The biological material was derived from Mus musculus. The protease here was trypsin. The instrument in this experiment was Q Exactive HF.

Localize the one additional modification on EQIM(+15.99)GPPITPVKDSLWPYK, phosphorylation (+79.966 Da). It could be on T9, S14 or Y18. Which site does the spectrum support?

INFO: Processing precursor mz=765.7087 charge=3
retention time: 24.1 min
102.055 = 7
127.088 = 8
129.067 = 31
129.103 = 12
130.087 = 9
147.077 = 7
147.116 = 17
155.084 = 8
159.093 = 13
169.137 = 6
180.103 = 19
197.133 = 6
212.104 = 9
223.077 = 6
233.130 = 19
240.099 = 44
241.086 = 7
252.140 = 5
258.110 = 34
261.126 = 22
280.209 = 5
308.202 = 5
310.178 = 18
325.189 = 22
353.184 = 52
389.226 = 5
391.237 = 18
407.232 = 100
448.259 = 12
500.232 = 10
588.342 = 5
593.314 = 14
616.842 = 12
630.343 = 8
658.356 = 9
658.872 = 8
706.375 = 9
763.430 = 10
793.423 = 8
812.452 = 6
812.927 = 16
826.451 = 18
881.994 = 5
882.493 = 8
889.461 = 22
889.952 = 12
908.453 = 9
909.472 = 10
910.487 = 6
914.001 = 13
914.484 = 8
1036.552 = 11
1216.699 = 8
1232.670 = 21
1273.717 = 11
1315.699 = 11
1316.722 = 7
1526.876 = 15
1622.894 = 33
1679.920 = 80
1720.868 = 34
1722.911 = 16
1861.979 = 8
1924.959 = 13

The modification resides on T9; written in full, EQIM(+15.99)GPPIT(+79.97)PVKDSLWPYK. Modification at T9 explains y10^2 at 616.842, y8 at 1036.552 and y10 at 1232.670; modification at S14 does not. The evidence from y2 at 310.178, y3 at 407.232 and y10 at 1232.670 fits T9 and not Y18.

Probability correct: 90%
Fragment annotation: y1 +K (147.116) | y2 +Y (310.178) | y3 +P (407.232) | y4 +W (593.314) | y6 +SL (793.423) | y7 +D (908.453) | y8 +K (1036.552) | y10 +PV (1232.670) | y10^2 (616.842) | y14 (1720.868) | y15^2 +G (889.461) | y16 +M(+15.99) (1924.959) | b2 +EQ (258.110) | y1-H2O (129.103) | y1-NH3 (130.087) | y2-NH3^2 (147.077) | y11-H3PO4 (1315.699) | y11-H3PO4^2 (658.356) | y13-H3PO4^2 (763.430) | y14-H3PO4 (1622.894) | y15-H3PO4 (1679.920) | y16-H3PO4^2 (914.001) | b2-H2O (240.099) | b2-NH3 (241.086) | b3-H2O (353.184) | a1 (102.055) | int GP-CO (127.088) | int GP (155.084) | int IM(+15.99) (261.126) | imm. W (159.093)